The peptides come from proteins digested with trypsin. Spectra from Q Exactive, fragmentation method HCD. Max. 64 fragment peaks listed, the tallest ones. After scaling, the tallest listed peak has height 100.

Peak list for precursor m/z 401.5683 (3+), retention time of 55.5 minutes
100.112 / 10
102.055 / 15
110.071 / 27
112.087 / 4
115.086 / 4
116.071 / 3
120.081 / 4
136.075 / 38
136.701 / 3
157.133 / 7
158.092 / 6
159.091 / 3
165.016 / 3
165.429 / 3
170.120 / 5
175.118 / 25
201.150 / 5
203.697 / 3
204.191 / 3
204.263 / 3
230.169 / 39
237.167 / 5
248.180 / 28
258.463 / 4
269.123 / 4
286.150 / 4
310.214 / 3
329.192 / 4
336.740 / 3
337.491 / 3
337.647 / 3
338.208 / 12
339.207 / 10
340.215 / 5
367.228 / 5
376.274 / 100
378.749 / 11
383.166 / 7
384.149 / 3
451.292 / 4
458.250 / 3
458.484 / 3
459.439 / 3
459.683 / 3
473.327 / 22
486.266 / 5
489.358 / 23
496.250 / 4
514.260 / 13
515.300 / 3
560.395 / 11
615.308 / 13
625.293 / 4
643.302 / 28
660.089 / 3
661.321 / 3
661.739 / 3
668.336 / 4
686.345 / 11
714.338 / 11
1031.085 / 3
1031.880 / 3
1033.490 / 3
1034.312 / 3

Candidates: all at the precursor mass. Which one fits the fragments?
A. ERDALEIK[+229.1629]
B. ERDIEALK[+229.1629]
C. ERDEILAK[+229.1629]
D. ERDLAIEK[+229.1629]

Answer B: ERDIEALK[+229.1629]. In terms of matched b and y ions, the counts are 4 for A, 7 for B, 4 for C and 3 for D.

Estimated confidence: high
Labelled peaks: 376.274: y1, 489.358: y2, 560.395: y3, 286.150: b2, 514.260: b4, 643.302: b5, 714.338: b6, 269.123: b2-NH3, 383.166: b3-H2O, 384.149: b3-NH3, 496.250: b4-H2O, 625.293: b5-H2O, 102.055: a1, 486.266: a4, 615.308: a5, 686.345: a6, 112.087: immonium R-NH3, 230.169: tag ion